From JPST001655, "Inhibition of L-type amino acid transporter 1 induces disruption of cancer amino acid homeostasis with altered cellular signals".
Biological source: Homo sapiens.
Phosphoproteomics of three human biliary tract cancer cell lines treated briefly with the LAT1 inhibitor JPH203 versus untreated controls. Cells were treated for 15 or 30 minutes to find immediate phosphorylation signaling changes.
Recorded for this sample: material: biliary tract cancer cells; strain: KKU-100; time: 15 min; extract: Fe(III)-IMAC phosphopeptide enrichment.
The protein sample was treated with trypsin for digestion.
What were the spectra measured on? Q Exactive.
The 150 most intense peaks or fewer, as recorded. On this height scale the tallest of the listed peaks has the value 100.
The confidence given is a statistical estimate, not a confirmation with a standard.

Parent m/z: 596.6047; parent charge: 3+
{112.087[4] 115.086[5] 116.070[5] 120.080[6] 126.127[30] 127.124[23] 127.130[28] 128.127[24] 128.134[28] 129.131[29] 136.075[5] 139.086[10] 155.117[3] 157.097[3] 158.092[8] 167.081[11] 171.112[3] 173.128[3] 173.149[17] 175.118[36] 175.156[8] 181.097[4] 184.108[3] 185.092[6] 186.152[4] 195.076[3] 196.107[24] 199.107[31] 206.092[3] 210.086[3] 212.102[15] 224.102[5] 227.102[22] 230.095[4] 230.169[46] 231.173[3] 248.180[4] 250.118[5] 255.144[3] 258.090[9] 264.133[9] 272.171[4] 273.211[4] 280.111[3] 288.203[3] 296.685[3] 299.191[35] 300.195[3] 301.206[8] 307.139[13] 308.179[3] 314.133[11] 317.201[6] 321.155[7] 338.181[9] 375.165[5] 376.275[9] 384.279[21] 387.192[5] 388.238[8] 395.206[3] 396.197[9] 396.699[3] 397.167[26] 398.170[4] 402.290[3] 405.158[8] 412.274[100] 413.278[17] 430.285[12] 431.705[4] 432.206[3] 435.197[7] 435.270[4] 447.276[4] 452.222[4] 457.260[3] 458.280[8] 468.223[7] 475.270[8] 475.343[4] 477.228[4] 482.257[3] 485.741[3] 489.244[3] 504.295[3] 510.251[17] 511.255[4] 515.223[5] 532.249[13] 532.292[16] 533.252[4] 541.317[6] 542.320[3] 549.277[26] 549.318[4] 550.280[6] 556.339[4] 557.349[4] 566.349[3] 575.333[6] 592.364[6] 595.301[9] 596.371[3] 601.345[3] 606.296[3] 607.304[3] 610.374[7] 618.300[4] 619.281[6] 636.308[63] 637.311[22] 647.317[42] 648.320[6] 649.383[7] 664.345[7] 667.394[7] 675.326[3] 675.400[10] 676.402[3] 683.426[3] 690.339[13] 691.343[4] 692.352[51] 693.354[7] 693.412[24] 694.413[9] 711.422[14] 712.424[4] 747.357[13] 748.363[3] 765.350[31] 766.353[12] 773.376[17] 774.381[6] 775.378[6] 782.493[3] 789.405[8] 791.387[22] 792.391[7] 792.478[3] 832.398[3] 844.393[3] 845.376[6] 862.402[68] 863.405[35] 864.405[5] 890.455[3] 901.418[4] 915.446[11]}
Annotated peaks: 175.118 y1+; 288.203 y2+; 435.270 y3+; 692.352 y5+; 789.405 y6+; 395.206 y6++; 301.206 b1+; 388.238 b2+; 475.270 b3+; 532.292 b4+; 647.317 b5+; 832.398 b7+; 158.092 y1-NH3+; 675.326 y5-NH3+; 915.446 y8-H3PO4+; 457.260 b3-H2O+; 901.418 b8-H3PO4+; 273.211 a1+; 447.276 a3+; 504.295 a4+; 112.087 imm. R-NH3; 120.080 imm. F; 230.169 tag ion; 126.127 reporter; 127.124 reporter; 127.130 reporter; 128.127 reporter; 128.134 reporter; 129.131 reporter; 231.173 tag ion iso1; 648.320 b5+ iso1; 693.354 y5+ iso1
Interpretation: (tmt)-ASSGDQGS(ph)PPC(cam)FLR, 99%
PTMs: a TMT 6/10/11-plex tag on the N-terminus, phosphorylation on S8 and carbamidomethylation on C11
Formula: C69[13C]4H116N20[15N]O27PS
Species: Homo sapiens
Order taken from the database: Q6-G7, P10-C11